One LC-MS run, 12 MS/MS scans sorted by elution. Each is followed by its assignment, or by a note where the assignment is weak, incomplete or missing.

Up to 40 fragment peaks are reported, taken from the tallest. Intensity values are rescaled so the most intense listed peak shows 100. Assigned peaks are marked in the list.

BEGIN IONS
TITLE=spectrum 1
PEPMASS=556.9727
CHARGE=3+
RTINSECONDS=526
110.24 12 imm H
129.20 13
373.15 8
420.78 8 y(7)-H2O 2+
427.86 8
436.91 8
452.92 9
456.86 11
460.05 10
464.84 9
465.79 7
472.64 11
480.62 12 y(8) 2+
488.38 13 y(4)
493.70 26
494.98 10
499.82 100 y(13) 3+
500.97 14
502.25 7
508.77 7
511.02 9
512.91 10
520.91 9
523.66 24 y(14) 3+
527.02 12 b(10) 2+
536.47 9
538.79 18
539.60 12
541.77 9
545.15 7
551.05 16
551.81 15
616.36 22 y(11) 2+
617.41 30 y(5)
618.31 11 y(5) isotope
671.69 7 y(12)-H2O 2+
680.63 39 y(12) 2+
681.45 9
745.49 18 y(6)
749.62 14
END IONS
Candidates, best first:
#1 TAHKNGTTLKEEALR (confidence 0.99)
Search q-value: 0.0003

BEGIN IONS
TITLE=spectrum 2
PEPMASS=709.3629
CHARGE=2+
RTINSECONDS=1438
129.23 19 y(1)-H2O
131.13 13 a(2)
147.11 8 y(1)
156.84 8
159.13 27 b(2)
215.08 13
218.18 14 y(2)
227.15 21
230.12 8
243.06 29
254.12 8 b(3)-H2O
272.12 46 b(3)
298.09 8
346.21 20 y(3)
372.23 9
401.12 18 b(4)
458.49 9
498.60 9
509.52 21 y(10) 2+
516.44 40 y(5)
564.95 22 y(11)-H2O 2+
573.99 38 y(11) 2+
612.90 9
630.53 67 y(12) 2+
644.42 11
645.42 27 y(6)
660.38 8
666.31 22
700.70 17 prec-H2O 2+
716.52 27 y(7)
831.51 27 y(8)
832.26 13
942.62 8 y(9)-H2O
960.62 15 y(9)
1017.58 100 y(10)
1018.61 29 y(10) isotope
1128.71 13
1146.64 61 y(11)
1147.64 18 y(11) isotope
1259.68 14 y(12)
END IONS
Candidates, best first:
#1 SALEGEDAEGIKAK (confidence 0.99)
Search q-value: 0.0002

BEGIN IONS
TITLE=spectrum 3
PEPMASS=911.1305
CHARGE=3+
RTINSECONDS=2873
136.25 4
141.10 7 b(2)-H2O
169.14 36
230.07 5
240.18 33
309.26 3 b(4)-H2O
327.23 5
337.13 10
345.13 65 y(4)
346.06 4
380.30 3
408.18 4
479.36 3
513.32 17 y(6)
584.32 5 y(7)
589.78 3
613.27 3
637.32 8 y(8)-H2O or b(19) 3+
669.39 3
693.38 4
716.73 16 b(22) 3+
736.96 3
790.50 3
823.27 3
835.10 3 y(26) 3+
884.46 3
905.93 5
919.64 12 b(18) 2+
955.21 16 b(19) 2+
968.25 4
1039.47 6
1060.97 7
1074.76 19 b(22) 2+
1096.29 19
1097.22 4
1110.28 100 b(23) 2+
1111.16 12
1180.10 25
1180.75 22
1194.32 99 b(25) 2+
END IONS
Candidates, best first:
#1 TGAPRRPGMPSFSQQPAAAPAAAPAPAAS (confidence 0.90)
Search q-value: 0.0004

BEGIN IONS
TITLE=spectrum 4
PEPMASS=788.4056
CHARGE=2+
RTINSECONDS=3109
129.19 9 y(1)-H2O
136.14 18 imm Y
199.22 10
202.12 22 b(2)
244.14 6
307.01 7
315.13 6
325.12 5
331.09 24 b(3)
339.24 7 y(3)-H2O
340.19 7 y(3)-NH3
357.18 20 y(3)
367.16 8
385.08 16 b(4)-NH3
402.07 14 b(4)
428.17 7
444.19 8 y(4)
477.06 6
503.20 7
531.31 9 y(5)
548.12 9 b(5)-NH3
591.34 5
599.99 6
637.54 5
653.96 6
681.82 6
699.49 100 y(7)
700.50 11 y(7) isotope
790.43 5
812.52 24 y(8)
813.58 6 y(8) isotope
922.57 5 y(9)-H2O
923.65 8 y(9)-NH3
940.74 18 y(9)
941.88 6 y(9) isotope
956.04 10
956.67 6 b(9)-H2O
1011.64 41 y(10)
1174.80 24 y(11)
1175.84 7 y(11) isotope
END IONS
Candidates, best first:
#1 SNEAYAQIPASSPLK (confidence 0.99)
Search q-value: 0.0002

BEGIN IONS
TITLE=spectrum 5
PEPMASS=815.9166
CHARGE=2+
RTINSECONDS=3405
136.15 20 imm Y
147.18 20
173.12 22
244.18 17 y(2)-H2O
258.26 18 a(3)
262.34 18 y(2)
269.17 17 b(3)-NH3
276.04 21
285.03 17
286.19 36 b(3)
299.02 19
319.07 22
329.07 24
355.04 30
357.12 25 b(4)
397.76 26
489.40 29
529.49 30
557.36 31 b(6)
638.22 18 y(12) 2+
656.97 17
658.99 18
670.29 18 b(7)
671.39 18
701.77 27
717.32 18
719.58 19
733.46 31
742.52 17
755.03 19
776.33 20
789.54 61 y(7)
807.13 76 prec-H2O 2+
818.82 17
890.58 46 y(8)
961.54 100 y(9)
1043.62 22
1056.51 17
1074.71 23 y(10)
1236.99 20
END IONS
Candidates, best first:
#1 DLGAEALATGHYVASR (confidence 0.99)
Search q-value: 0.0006

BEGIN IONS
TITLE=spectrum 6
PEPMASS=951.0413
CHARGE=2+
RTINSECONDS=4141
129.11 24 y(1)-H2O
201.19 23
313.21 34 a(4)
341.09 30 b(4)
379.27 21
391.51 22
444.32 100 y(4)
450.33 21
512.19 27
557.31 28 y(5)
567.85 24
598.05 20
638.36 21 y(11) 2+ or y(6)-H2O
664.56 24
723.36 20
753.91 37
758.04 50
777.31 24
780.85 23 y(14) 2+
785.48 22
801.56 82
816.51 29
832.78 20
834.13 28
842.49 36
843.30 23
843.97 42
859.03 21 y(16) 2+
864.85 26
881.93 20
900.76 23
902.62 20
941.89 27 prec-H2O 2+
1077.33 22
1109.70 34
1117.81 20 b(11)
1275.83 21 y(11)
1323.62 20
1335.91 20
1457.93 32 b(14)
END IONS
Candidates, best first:
#1 ALGVGEVKFTDQVLPTVK (confidence 0.90)
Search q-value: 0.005

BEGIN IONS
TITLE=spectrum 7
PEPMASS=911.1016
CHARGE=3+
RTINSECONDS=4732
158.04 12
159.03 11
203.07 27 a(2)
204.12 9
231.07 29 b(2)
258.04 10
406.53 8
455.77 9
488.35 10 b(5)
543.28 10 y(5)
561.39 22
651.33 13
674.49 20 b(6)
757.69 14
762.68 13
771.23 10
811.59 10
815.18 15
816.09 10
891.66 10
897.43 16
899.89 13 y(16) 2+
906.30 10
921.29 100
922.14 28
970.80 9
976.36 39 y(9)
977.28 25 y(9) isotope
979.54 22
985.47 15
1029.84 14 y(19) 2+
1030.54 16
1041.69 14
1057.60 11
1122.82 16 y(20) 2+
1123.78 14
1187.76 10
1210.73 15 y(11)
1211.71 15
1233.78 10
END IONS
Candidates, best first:
#1 MVEGAWTGTMNLTEPHC[+57.0215]GTDLGLLK (confidence 0.90)
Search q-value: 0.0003

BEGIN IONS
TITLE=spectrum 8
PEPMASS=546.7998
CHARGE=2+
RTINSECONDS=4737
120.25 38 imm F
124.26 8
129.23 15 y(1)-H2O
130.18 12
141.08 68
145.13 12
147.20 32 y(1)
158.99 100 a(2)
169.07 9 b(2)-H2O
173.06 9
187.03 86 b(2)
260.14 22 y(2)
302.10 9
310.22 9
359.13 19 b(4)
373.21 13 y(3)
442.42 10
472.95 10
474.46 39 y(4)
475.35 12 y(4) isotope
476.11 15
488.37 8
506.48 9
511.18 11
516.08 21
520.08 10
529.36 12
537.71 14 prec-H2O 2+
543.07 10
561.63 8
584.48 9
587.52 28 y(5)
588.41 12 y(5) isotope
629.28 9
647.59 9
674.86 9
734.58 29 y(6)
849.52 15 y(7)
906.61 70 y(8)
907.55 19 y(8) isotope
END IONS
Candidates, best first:
#1 GEGDFLTLLK (confidence 0.99)
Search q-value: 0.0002

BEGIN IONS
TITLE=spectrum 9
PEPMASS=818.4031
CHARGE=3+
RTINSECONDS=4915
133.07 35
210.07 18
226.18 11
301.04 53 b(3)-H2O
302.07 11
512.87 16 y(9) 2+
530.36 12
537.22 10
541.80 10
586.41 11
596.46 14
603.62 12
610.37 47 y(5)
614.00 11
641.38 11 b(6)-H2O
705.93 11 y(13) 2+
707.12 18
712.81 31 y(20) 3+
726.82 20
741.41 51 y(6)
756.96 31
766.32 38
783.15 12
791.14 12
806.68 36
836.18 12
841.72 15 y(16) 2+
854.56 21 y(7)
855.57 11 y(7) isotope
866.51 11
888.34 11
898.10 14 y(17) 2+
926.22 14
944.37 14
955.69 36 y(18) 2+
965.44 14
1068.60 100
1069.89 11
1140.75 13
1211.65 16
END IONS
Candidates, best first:
#1 ASC[+57.0215]PQDLAVTAEADGLIMGLQHR (confidence 0.90)
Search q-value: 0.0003

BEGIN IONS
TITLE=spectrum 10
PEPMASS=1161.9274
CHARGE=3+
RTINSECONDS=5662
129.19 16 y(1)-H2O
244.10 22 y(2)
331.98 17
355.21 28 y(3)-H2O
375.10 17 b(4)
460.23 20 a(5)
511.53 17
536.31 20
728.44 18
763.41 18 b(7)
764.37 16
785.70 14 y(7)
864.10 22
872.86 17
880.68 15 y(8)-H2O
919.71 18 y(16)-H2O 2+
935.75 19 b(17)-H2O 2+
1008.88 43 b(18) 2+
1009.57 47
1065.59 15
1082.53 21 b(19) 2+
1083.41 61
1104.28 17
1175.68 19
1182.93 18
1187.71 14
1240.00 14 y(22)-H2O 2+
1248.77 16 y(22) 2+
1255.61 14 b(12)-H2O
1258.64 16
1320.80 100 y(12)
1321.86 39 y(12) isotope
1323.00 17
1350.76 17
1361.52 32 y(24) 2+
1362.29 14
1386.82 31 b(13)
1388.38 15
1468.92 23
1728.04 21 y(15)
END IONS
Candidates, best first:
#1 TGDTLC[+57.0215]DPKDAVILEKMEFPEPVIEIAVEPK (confidence 0.90)
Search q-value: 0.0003

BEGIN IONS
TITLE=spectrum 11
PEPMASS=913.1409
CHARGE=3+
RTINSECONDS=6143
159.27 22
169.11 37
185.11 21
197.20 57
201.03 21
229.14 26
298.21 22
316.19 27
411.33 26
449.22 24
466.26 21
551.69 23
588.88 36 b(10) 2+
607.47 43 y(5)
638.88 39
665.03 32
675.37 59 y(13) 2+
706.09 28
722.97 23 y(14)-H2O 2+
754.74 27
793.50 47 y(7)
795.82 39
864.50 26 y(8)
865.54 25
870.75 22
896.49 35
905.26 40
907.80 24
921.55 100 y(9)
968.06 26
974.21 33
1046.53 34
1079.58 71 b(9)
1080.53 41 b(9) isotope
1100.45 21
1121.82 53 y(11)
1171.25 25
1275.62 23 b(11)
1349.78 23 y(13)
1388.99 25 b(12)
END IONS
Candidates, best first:
#1 RFGVYDDLLPVLPMSLGAGETTVMR (confidence 0.90)
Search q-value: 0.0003

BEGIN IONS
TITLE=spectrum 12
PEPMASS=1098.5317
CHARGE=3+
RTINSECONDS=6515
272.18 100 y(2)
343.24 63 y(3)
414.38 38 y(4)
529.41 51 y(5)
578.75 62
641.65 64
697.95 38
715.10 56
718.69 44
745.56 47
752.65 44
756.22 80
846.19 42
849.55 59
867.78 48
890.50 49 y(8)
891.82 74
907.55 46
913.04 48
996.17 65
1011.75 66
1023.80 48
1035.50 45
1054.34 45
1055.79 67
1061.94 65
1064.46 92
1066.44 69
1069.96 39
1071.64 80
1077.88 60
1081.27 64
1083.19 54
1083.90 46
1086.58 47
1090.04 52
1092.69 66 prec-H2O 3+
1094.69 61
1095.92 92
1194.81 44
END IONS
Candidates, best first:
#1 VLVSEIDPIC[+57.0215]ALQAAM[+15.9949]EGYEVVTMEDAAPR (confidence 0.55)

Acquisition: This one is from Methylorubrum extorquens PA1. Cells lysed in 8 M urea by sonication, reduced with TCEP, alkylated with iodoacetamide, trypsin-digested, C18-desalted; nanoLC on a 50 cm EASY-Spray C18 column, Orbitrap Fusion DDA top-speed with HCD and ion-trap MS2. The sample: strain: PA1; material: bacterial cells. Digest: trypsin. Instrument: Orbitrap Fusion, HCD. Fragment tolerance: 0.5 m/z.